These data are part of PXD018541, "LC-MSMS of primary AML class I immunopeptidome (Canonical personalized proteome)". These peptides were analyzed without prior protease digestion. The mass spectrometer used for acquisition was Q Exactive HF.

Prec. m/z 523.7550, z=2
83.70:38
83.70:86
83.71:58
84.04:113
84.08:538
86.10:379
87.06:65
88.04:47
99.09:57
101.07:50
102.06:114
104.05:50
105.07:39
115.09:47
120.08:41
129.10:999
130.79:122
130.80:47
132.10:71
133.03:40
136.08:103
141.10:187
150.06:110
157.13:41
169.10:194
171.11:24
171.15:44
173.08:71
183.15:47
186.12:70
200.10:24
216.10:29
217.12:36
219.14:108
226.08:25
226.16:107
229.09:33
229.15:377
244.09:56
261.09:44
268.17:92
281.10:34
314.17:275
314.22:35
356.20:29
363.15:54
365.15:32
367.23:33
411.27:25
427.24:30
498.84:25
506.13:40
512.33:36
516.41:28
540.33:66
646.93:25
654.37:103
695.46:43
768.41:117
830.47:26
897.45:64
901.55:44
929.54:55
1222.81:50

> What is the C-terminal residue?
Methionine, i.e. M.

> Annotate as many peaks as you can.
imm. L/I: 86.10
b7: 768.41
imm. E: 102.06
imm. E-H2O: 84.04
y1: 150.06
b6: 654.37
b5: 540.33
imm. N: 87.06
b8: 897.45
imm. M: 104.05
imm. Q: 101.07
y2-H2O: 261.09
a5: 512.33
b4: 427.24
b3: 356.20
b2: 200.10

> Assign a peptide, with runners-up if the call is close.
AQRAINNEM 99%

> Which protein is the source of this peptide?
Engulfment and cell motility protein 1 (ELMO1, Q92556), residues 282 to 290.